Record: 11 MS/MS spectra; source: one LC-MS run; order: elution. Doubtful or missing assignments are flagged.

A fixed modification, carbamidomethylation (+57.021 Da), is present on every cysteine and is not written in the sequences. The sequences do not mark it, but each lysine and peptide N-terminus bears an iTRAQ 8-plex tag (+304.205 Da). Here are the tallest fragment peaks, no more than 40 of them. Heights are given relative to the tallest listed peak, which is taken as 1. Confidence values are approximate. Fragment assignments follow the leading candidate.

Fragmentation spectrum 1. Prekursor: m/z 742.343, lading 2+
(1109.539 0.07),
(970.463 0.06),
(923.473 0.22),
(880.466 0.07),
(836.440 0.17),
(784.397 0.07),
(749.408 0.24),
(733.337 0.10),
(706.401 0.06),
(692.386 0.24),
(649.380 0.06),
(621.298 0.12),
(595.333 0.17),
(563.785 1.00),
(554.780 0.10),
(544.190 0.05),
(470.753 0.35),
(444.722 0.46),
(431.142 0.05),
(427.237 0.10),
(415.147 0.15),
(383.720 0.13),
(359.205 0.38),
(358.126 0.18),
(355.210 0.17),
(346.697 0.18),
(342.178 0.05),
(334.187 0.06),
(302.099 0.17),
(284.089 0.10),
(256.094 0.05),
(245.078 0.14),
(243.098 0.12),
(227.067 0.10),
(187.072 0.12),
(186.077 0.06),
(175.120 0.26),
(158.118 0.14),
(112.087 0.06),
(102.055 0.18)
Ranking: not identified
Measured neutral mass: 1482.671 Da

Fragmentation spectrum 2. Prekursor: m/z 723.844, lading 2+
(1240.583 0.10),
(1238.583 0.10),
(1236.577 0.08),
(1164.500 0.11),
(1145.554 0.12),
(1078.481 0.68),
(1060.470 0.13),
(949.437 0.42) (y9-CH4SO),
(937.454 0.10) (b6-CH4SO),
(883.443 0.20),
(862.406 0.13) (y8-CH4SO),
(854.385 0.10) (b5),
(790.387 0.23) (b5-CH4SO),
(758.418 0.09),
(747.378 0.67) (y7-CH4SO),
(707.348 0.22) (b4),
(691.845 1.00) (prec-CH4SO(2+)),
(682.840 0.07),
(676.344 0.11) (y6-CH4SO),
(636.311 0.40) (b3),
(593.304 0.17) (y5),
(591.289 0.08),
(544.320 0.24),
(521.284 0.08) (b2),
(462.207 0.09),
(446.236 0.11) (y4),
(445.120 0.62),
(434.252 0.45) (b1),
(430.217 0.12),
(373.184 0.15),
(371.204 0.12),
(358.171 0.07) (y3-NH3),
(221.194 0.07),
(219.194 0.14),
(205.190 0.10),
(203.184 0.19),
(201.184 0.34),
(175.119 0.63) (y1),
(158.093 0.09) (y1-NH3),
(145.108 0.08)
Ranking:
* ESDAM(ox)FAAER (almost certain, 99%)
Chemical formula: C53[13C]7H95N16[15N]O22S
Measured neutral mass: 1445.673 Da

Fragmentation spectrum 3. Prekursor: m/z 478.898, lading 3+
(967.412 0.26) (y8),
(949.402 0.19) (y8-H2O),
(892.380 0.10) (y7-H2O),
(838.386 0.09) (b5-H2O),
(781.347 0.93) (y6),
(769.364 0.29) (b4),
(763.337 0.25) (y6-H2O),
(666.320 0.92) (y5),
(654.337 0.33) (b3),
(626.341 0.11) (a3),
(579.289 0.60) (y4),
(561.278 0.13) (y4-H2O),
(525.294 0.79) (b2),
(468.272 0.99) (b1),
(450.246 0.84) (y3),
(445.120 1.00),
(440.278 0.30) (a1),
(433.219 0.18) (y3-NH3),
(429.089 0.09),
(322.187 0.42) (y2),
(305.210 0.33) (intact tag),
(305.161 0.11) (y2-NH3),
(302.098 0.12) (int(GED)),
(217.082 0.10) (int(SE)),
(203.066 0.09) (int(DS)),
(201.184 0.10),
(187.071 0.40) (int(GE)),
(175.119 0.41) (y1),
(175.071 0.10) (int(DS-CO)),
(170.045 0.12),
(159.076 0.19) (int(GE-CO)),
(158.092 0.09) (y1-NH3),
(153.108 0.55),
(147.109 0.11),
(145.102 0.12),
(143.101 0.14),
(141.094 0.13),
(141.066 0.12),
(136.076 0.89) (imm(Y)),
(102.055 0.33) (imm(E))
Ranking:
* YGEDSEQFR (almost certain, 99%)
Chemical formula: C55[13C]7H91N16[15N]O22
Measured neutral mass: 1433.672 Da

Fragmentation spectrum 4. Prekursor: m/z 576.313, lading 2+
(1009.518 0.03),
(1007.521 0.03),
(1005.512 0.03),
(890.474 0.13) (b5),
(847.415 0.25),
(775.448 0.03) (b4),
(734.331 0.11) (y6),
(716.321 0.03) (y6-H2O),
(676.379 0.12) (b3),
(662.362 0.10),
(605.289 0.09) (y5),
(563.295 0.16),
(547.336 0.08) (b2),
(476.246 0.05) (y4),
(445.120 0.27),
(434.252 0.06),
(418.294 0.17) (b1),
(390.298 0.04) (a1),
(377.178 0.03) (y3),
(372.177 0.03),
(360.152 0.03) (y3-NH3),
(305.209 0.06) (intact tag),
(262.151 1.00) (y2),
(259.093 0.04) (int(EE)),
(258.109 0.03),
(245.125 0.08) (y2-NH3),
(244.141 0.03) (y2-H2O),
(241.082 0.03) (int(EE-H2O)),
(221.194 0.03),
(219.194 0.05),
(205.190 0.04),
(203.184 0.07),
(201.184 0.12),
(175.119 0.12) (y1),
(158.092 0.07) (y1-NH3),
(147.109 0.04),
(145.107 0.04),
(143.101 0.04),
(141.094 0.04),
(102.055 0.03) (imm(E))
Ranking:
* IEEVDSR (almost certain, 99%)
Chemical formula: C41[13C]7H82N13[15N]O18
Measured neutral mass: 1150.611 Da

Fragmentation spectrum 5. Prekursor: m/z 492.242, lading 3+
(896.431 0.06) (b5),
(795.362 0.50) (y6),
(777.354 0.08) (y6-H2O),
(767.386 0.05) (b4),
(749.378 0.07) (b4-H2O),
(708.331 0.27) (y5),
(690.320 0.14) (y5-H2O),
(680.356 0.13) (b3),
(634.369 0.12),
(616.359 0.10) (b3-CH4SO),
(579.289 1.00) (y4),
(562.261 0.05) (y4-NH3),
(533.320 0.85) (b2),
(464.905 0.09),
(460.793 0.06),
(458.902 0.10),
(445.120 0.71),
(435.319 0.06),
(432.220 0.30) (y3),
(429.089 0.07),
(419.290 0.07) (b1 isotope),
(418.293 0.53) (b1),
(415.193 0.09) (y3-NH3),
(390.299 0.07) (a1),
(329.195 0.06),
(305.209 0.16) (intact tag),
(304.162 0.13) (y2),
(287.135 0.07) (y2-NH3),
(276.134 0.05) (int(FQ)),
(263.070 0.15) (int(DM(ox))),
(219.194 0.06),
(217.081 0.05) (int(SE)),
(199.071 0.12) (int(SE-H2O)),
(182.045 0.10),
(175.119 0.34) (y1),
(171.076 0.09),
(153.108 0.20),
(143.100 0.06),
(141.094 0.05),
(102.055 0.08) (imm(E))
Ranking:
* LDM(ox)SEFQER (almost certain, 99%)
Chemical formula: C55[13C]7H99N16[15N]O22S
Measured neutral mass: 1473.704 Da

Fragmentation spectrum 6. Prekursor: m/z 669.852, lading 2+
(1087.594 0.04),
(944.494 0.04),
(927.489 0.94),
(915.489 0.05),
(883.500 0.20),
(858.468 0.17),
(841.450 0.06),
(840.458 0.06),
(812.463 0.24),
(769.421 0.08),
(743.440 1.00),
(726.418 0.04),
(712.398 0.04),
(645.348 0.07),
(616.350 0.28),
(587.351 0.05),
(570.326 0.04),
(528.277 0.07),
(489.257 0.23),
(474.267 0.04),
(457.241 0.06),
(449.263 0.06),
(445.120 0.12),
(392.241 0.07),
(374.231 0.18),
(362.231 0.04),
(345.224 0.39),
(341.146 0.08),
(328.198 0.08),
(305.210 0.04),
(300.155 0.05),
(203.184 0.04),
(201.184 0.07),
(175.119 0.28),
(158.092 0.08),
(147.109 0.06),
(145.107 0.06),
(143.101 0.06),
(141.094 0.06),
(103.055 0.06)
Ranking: no peptide assigned
Measured neutral mass: 1337.689 Da

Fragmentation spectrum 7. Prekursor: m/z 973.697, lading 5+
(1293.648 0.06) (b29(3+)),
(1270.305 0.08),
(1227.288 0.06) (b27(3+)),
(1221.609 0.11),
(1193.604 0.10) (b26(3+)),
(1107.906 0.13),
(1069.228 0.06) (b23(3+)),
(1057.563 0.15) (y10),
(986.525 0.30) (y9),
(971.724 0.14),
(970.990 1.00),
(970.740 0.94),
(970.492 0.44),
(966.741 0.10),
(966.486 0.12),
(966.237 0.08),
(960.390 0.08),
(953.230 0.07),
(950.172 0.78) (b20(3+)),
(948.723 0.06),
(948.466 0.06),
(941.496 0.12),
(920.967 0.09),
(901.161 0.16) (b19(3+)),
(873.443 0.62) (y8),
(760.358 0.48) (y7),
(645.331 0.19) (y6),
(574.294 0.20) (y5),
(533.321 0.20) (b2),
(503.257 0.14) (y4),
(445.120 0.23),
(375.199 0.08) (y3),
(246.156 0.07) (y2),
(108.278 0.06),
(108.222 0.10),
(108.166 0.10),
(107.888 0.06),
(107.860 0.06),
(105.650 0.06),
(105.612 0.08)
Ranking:
* EVPPPQQPLRPPSPAEDEKM(ox)PPYDEETQAIIDAAQEAR (highly likely, 90%)
Chemical formula: C198[13C]14H335N55[15N]2O71S
Measured neutral mass: 4863.449 Da

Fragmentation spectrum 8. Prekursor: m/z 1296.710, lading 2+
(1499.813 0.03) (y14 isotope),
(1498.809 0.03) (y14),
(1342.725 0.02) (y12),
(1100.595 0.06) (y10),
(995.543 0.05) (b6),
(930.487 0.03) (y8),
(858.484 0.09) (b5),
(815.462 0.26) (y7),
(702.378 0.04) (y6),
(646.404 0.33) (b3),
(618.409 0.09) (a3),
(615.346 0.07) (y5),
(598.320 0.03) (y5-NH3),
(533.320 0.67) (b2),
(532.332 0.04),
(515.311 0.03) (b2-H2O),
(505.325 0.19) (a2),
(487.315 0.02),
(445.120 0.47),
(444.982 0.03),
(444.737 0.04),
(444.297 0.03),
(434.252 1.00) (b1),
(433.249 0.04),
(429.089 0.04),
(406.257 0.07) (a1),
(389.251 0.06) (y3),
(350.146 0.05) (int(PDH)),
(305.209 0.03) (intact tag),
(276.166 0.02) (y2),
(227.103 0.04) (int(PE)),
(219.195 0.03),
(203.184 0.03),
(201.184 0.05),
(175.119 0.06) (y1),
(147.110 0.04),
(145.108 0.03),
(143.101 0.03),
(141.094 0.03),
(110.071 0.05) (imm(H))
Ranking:
* EVLPDHVGVLEGIDLSPEITR (almost certain, 99%)
Chemical formula: C108[13C]7H190N29[15N]O37
Measured neutral mass: 2591.405 Da

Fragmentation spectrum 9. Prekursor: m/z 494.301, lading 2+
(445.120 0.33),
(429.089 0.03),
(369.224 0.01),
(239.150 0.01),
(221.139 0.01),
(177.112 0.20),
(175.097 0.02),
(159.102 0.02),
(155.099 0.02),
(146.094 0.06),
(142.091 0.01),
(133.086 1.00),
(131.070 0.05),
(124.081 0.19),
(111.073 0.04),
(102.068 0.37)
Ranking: no reliable match
Measured neutral mass: 986.587 Da

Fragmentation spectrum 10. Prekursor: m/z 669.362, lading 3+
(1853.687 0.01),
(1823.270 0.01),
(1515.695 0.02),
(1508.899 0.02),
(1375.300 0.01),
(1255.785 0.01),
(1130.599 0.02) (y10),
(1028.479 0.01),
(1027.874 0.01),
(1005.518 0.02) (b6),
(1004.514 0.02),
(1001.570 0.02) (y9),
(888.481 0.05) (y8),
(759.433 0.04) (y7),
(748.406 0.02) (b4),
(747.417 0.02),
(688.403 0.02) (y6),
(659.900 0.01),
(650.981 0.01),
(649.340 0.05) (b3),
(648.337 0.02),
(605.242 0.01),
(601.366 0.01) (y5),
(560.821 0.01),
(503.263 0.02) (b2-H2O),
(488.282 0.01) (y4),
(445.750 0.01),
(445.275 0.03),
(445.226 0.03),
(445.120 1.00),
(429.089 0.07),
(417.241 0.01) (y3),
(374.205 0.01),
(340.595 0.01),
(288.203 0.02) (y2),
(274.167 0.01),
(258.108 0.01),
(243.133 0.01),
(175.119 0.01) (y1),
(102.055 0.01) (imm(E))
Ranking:
* ESQVQELEASLAELR (almost certain, 99%)
Chemical formula: C78[13C]7H144N23[15N]O31
Measured neutral mass: 2005.064 Da

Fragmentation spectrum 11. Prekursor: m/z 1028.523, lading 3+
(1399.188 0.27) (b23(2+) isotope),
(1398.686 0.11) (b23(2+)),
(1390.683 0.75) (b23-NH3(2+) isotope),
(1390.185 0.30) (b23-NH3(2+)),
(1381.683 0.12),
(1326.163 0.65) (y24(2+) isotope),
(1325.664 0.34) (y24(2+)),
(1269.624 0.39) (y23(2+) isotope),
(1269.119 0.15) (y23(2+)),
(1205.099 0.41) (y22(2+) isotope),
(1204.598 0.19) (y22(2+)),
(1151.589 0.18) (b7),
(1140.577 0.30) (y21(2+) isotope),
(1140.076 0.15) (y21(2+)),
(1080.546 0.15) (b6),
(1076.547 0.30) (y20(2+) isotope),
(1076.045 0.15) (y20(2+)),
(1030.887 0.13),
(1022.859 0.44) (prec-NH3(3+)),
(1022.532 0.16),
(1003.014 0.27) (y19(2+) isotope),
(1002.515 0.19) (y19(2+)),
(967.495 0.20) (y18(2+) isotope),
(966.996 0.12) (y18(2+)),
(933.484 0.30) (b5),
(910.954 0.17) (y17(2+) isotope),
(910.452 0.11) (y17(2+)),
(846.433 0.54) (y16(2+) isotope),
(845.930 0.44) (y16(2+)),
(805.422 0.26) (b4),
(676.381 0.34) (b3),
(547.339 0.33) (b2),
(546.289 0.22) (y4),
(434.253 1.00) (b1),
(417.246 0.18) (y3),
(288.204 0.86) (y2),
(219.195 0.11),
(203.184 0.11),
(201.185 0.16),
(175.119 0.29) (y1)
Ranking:
* ELEEQFALEAGGYQAGAARLEEELR (almost certain, 99%)
Chemical formula: C127[13C]7H211N36[15N]O46
Measured neutral mass: 3082.547 Da

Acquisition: Sample species: Rattus rattus. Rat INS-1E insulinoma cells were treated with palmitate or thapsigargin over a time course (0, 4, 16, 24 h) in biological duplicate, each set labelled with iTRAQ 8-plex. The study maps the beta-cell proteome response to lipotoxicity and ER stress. Conditions of this sample: material: INS-1E insulinoma cells; strain: INS-1E. Proteins were subjected to digestion with trypsin. MS instrument: LTQ Orbitrap Velos | fragmentation: HCD.